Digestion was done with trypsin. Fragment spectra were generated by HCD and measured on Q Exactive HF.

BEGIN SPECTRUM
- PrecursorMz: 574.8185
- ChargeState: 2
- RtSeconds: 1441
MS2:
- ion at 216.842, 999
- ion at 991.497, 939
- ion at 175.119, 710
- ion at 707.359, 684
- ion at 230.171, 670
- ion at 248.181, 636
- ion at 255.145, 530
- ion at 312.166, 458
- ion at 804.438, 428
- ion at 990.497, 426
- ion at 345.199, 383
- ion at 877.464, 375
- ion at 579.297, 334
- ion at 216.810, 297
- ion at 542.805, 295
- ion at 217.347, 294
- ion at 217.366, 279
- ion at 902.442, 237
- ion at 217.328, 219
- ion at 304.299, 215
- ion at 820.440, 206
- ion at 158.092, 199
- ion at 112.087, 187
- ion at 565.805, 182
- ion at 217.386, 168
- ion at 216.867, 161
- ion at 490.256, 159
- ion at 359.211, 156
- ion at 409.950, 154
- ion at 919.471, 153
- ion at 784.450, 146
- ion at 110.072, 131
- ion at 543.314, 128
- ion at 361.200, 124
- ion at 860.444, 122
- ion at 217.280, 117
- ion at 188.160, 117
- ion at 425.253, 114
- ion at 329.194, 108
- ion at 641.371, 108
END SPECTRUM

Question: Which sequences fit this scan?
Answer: (tmt)-DYAQLGPR
Posterior probability: 99%
Could also be: none

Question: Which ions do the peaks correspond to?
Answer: 112.087 is immonium R-NH3; 158.092 is y1-NH3; 175.119 is y1; 230.171 is whole tag; 255.145 is y2-NH3; 312.166 is y3-NH3; 329.194 is y3; 345.199 is b1; 425.253 is y4-NH3; 490.256 is b2-H2O; 579.297 is b3; 641.371 is y6; 707.359 is b4; 804.438 is y7; 820.440 is b5; 860.444 is b6-NH3; 877.464 is b6

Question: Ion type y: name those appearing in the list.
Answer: y1, y3, y6 and y7.

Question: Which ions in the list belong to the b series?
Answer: b1, b3, b4, b5 and b6.

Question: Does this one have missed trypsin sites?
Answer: None present.

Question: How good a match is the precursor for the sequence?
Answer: The theoretical value, m/z 574.8167, yields a relative error of +3.1 ppm.